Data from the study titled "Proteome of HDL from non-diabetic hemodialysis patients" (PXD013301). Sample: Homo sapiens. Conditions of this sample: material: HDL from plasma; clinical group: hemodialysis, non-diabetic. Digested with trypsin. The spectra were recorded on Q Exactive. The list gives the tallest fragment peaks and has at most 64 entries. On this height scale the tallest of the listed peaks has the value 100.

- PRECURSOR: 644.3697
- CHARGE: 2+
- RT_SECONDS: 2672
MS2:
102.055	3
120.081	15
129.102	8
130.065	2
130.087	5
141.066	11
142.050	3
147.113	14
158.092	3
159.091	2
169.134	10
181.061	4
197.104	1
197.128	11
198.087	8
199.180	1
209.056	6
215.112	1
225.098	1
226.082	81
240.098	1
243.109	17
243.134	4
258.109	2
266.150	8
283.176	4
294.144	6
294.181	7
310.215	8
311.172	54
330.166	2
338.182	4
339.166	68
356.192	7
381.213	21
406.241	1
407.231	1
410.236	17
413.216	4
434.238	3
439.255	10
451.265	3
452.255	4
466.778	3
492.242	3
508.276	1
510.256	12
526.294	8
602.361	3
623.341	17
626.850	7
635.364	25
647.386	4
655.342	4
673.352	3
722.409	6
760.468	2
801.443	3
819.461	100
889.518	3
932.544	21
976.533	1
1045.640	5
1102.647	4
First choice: (cam)-QGLLPVLESFK (35%)
Neutral mass: 1286.725 Da
Peak annotations:
147.113: y1
294.181: y2
381.213: y3
510.256: y4
623.341: y5
722.409: y6
819.461: y7
410.236: y7^2+
932.544: y8
466.778: y8^2+
1045.640: y9
1102.647: y10
243.109: b2
356.192: b3
129.102: y1-H2O
130.087: y1-NH3
492.242: y4-H2O
801.443: y7-H2O
225.098: b2-H2O
226.082: b2-NH3
338.182: b3-H2O
339.166: b3-NH3
451.265: b4-H2O
452.255: b4-NH3
647.386: b6-H2O
760.468: b7-H2O
889.518: b8-H2O
158.092: a1
215.112: a2
635.364: parent-H2O^2+
169.134: internal PV-CO
197.128: internal PV
243.134: internal LE
310.215: internal LPV
330.166: internal LES
439.255: internal PVLE
673.352: internal PVLESF
102.055: immonium E
120.081: immonium F